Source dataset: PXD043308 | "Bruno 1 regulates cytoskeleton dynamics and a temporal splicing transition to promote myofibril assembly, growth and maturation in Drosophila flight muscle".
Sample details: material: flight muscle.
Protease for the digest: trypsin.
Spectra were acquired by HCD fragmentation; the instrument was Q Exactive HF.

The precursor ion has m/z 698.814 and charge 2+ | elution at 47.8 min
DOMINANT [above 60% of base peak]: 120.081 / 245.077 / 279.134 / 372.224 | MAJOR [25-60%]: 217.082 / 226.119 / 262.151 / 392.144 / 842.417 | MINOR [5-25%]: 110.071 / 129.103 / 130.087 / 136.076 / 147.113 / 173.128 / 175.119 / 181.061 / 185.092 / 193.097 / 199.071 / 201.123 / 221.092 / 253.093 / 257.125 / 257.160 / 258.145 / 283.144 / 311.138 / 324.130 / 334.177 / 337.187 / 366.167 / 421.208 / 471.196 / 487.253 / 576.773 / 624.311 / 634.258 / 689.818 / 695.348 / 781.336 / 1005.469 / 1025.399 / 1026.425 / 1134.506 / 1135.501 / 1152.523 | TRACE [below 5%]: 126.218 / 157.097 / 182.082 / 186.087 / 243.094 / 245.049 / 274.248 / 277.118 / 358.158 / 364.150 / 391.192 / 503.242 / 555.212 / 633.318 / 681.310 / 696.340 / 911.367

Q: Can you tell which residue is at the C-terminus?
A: That is lysine (K).

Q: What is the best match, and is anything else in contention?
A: DEFYFAHDPQK
Posterior probability: 99%

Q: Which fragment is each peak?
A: y1 147.113, y3 372.224, y4 487.253, y5 624.311, y6 695.348, y7 842.417, y8²⁺ 503.242, y9²⁺ 576.773, b2 245.077, b3 392.144, b4 555.212, b8 1025.399, y1-H2O 129.103, y1-NH3 130.087, y2-H2O 257.160, y2-NH3 258.145, a2 217.082, a3 364.150, int PQ 226.119, int HD 253.093, int EF 277.118, int FY-CO 283.144, int FY 311.138, int AHD 324.130, int FAHD 471.196, immonium H 110.071, immonium F 120.081, immonium Y 136.076